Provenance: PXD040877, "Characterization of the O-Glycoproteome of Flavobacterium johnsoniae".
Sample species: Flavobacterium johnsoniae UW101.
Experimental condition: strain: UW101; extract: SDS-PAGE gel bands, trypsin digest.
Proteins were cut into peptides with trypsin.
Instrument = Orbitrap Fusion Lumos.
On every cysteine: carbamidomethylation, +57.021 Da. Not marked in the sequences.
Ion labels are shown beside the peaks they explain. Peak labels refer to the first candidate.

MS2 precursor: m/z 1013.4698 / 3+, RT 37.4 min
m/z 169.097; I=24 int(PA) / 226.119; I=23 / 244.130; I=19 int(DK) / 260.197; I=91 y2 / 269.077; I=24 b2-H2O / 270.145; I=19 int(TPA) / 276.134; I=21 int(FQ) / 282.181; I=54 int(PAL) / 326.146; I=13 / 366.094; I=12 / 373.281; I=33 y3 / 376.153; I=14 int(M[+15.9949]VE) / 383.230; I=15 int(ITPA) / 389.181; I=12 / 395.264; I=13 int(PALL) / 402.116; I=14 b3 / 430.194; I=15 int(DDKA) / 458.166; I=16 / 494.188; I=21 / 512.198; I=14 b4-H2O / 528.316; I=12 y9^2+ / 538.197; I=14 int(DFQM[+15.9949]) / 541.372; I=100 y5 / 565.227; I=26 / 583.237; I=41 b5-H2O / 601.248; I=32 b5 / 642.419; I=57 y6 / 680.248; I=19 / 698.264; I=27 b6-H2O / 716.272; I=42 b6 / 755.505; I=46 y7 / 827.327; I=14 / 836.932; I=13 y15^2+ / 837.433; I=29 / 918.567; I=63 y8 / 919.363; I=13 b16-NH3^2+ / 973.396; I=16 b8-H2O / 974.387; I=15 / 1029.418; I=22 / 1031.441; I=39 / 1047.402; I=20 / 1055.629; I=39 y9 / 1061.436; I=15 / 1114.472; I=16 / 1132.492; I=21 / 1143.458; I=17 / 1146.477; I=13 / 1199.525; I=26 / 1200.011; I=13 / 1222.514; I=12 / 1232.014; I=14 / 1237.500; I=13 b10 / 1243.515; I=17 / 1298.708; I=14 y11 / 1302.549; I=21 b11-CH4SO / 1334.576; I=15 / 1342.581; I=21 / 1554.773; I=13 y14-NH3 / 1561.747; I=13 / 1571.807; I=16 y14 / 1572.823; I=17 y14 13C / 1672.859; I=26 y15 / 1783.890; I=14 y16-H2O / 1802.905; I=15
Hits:
1. [+42.0106]-EDDKADFQM[+15.9949]VETGTDNEHYITPALLK, probability 90%
PTMs: acetylation on the N-terminus and oxidation on M9; Molecular formula: C131H200N32O49S; Mass error: +0.4 ppm; Bond coverage: 14 of 25